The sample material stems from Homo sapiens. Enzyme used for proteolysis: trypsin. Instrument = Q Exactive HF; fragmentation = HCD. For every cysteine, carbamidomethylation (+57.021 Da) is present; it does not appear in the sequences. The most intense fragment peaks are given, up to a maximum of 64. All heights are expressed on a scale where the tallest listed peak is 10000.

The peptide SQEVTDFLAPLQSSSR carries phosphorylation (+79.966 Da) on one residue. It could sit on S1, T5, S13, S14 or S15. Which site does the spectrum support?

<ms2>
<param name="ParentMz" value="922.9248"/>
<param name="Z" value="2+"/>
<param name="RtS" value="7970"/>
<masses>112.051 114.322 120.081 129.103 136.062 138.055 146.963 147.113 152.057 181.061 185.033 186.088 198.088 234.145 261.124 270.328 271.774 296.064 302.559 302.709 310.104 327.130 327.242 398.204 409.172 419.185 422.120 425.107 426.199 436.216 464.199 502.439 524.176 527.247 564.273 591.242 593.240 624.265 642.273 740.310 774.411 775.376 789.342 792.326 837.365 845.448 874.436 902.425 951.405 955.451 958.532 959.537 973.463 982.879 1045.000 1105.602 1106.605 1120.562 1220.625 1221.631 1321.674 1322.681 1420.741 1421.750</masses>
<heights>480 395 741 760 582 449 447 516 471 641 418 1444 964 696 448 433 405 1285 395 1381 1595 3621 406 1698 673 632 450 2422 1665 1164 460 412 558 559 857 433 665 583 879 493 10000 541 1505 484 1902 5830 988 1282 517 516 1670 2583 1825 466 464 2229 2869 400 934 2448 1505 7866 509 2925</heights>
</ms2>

Modified at S1: S[Phospho]QEVTDFLAPLQSSSR. What is seen for b2 at 296.064, b3 at 425.107 and y12 at 1321.674 fits S1 and does not fit T5. The signal assigned to b3 at 425.107, y7 at 774.411 and y8 at 845.448 is compatible with S1 and not with S13. The evidence from b3 at 425.107, y7 at 774.411 and y8 at 845.448 fits S1 and not S14.

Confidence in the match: 99%
Annotation: 120.081 is F immonium; 198.088 is b2-H3PO4; 296.064 is b2; 327.130 is b3-H3PO4; 419.185 is y4-NH3; 425.107 is b3; 426.199 is b4-H3PO4; 436.216 is y4; 524.176 is b4; 527.247 is b5-H3PO4; 564.273 is y5; 642.273 is b6-H3PO4; 774.411 is y7; 789.342 is b7-H3PO4; 845.448 is y8; 902.425 is b8-H3PO4; 958.532 is y9; 973.463 is b9-H3PO4; 1105.602 is y10; 1106.605 is y10 iso1; 1220.625 is y11; 1321.674 is y12; 1420.741 is y13